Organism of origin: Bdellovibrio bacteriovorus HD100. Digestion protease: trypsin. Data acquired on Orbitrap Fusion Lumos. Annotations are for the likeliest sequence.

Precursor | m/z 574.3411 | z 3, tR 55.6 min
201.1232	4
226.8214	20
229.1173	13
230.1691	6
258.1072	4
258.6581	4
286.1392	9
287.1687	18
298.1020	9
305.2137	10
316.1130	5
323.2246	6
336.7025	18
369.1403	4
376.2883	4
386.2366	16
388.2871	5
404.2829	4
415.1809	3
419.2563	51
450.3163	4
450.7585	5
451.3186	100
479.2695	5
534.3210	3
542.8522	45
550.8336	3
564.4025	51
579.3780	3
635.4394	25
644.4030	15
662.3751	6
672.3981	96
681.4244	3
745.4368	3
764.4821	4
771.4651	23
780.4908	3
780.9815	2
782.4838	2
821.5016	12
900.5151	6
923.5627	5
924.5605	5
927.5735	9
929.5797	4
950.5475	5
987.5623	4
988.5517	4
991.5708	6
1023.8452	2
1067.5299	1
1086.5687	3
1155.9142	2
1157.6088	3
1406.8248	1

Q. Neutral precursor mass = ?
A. (m/z − 1.00728) × 3 = 1720.001 Da.

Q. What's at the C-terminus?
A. Lysine (K).

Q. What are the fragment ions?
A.
y1 451.3186
b4 672.3981
y2 564.4025
b1 419.2563
y3 635.4394
b5 771.4651
a4 644.4030
internal-VE 229.1173
y5 821.5016
intact tag 305.2137
internal-VEG 286.1392
internal-EGE-H2O 298.1020
b6 900.5151
internal-EGE 316.1130
y6 950.5475
internal-GEA 258.1072
internal-VE-CO 201.1232
y4 764.4821
internal-VEGE 415.1809
b9 1157.6088
b8 1086.5687

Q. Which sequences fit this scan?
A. (tmtpro)-NPGVVEGEAIK(tmtpro)
Est. probability: 99%

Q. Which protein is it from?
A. Lipoprotein (Bd3118, Q6MIN5), residues 82 to 92.

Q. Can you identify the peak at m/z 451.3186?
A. m/z 451.3186 is labelled y1, which refers to the last residue (K), charge 1+.